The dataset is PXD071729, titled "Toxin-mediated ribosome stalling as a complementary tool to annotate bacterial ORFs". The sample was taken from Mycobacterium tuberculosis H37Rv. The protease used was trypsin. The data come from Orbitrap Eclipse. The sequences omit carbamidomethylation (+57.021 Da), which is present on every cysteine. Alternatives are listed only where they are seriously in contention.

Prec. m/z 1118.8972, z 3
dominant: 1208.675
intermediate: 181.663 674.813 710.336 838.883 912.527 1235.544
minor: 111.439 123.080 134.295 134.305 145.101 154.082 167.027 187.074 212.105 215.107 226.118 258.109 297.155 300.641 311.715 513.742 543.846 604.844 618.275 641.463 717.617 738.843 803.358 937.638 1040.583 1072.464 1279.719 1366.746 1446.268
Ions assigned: {"912.527": "y10", "1040.583": "y12 +GA", "1208.675": "y14 +PA", "604.844": "y14^2+", "1279.719": "y15 +A", "1366.746": "y16 +S", "1072.464": "b12", "1235.544": "b13 +Y", "187.074": "int(DA)", "226.118": "int(PAG)", "258.109": "int(DAA)", "297.155": "int(APAG)"}
Interpretation: LAMPSSGNGDAAYLAGEAVAAASAPAGAPATAGIGAVR, uncertain, 60%
Observed mass: 3353.670 Da